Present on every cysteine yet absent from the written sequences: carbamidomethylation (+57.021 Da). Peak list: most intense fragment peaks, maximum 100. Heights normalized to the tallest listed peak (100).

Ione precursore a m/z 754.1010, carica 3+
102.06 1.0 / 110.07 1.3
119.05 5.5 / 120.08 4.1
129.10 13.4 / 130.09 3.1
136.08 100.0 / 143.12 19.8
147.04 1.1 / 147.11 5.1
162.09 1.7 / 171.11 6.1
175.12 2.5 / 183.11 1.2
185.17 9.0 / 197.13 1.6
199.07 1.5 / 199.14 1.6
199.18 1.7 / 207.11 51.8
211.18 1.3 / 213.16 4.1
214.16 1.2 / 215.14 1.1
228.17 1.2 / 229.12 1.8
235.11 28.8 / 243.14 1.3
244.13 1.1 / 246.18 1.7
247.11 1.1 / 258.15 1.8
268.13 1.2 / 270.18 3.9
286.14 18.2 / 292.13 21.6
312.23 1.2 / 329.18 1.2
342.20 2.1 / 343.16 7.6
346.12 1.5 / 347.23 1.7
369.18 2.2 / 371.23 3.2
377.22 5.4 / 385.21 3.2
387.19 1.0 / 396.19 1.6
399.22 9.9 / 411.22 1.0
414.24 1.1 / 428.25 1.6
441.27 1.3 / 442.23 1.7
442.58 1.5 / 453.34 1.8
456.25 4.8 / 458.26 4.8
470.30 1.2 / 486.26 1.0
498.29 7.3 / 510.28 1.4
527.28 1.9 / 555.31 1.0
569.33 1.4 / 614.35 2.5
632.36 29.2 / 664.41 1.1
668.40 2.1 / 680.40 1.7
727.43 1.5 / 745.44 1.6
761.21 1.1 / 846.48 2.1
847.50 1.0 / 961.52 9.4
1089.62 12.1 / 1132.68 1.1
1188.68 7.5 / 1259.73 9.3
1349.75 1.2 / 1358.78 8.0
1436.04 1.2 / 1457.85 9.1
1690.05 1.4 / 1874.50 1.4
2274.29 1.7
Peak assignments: [(136.08, "immonium Y"), (207.11, "a2"), (632.36, "y6"), (235.11, "b2"), (292.13, "b3"), (143.12, "internal GI-CO"), (286.14, "internal IGD"), (129.10, "y1-H2O"), (1089.62, "y10"), (399.22, "internal IGDI"), (961.52, "y9"), (1259.73, "y12"), (1457.85, "y14"), (185.17, "internal IV-CO"), (1358.78, "y13"), (343.16, "internal GIGD"), (1188.68, "y11"), (171.11, "internal GI"), (147.11, "y1"), (458.26, "internal KDTL"), (213.16, "internal IV"), (270.18, "internal VVA"), (130.09, "y1-NH3"), (614.35, "y6-H2O"), (342.20, "internal DII"), (846.48, "y8"), (229.12, "internal DI"), (246.18, "y2"), (347.23, "y3"), (197.13, "internal TL-H2O"), (199.14, "internal VV"), (745.44, "y7"), (727.43, "y7-H2O"), (312.23, "internal IVV"), (228.17, "y2-H2O"), (244.13, "internal KD"), (215.14, "internal TL"), (387.19, "internal PTST")]
Peptide: YAGIGDIIVVAVKDTLPTSTVK (almost certain)
PTMs: none | Calculated mass: 2259.2726 Da | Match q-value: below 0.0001 | Protein: Large ribosomal subunit protein uL14 (rplN, A0A0B7H2R9)

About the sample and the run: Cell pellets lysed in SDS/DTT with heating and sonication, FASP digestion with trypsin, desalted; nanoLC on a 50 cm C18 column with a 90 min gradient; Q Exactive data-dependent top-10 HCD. Recorded for this sample: material: cell pellet. The digesting enzyme was trypsin. Spectra were acquired on Q Exactive.